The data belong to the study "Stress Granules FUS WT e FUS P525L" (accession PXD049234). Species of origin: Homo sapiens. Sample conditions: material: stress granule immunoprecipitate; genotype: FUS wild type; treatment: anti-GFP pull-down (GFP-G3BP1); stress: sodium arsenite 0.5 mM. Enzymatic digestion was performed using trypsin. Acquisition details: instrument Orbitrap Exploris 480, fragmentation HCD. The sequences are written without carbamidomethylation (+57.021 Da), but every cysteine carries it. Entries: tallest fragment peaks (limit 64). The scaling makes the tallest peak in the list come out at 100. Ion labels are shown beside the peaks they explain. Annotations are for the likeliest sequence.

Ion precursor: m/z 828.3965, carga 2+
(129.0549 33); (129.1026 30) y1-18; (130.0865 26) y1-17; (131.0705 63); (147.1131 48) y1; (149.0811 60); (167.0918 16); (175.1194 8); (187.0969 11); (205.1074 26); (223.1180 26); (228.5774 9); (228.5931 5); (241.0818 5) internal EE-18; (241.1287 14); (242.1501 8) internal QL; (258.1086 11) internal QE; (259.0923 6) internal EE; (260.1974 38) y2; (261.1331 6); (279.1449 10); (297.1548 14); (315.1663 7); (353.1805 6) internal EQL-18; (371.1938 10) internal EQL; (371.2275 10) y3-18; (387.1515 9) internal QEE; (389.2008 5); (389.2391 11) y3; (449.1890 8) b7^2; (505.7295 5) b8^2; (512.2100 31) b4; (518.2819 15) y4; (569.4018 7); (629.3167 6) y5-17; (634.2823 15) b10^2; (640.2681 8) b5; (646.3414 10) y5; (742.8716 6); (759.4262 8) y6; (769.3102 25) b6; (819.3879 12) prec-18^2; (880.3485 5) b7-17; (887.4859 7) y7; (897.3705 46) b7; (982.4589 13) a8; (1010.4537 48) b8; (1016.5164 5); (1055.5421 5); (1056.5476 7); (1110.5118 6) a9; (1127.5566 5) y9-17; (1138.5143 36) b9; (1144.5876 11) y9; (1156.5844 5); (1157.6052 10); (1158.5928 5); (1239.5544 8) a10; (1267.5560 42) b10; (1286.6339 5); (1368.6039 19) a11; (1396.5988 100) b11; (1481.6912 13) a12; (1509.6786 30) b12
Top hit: [Gln->pyro-Glu]-QREDQEQLQEEIK (confident, 99%)
PTMs: cyclisation to pyroglutamate on the N-terminus
Formula: C68H110N20O28
Theoretical neutral mass: 1654.7798 Da
Precursor error: -0.8 ppm
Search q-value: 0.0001
Protein match: A-kinase anchor protein 9 (AKAP9, Q99996)
Observed mass: 1654.778 Da
Order taken from the database: Q1-D4